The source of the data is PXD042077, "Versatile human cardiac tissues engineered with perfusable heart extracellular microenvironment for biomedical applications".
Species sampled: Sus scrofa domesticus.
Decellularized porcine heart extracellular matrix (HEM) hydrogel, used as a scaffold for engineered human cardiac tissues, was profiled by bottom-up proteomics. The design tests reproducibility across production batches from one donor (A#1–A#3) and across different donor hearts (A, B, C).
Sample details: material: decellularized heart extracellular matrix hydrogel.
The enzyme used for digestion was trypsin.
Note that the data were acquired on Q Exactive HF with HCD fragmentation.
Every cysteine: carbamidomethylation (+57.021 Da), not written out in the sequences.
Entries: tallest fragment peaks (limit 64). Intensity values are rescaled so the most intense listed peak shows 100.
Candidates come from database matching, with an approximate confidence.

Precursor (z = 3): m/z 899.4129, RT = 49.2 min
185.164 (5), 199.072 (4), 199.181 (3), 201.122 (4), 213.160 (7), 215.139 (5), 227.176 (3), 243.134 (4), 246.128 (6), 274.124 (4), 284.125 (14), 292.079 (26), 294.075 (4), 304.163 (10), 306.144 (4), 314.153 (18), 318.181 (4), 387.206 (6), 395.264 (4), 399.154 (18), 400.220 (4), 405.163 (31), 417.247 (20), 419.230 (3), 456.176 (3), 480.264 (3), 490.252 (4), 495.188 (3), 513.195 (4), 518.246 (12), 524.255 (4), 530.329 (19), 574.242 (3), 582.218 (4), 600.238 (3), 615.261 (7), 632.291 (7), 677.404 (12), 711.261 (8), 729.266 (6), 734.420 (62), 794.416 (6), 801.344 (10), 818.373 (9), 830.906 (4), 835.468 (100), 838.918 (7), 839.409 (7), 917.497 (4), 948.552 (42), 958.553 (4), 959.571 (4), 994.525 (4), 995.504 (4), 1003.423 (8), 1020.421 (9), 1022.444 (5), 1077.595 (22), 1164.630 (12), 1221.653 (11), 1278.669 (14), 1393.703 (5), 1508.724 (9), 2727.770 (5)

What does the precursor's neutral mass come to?
In daltons, 2695.217, from (m/z − 1.00728) × 3.

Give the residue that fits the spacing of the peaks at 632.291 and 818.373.
The interval measures 186.082 and matches tryptophan (W), residue mass 186.079.

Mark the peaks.
199.18,int LL-CO
215.14,int IT
227.18,int LL
243.13,int EI
246.13,int CL-CO
274.12,int CL
284.13,int DPA
292.08,b2
304.16,y2
306.14,int TGF
318.18,int GFI
387.21,int CLL
399.15,int DPAD
400.22,y3-NH3
405.16,b3
417.25,y3
419.23,int ITGF
456.18,int PADDG
490.25,a4
513.20,int PADDGG
518.25,b4
530.33,y4
615.26,b5-NH3
632.29,b5
677.40,y5
734.42,y6
801.34,b6-NH3
818.37,b6
835.47,y7
838.92,y16^2
948.55,y8
1020.42,b8
1077.60,y9
1164.63,y10
1221.65,y11
1278.67,y12
1393.70,y13
1508.72,y14

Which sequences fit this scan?
MCLLNWSDPADDGGSEITGFIIER, 90%

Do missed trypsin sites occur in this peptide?
Count: 0.

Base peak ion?
For m/z 835.468, the assignment is y7: the last 7 residues (TGFIIER), charge 1+.

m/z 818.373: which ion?
The ion b6 accounts for m/z 818.373: the first 6 residues (MCLLNW), charge 1+.

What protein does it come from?
Titin (A0A480SN35), residues 9987 to 10010; number of other genes with the same peptide: 19.